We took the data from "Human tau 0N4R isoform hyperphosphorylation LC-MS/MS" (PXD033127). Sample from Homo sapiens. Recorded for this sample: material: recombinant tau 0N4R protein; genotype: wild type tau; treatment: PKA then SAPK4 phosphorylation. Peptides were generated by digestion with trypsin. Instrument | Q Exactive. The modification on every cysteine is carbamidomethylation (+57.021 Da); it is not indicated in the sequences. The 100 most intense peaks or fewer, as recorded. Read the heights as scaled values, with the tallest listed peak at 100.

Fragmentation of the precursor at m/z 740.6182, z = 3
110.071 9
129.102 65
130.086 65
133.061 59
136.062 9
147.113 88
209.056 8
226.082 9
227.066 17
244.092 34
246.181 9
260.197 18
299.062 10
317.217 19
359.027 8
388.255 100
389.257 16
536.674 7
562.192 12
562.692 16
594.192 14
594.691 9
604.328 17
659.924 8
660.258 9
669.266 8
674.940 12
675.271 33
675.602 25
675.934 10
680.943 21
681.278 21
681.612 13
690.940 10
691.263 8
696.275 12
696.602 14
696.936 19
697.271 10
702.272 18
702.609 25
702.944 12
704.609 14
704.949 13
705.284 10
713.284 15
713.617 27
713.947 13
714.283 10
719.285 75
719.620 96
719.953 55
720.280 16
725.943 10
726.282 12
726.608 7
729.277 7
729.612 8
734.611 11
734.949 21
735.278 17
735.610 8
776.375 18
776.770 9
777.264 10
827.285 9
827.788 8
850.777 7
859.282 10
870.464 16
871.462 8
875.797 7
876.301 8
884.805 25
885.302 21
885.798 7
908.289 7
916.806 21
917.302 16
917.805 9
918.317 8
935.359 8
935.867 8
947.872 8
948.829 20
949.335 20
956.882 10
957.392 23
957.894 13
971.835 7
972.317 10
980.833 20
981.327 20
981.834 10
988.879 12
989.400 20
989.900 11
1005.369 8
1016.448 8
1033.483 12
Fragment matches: none
Likeliest peptide: no peptide assigned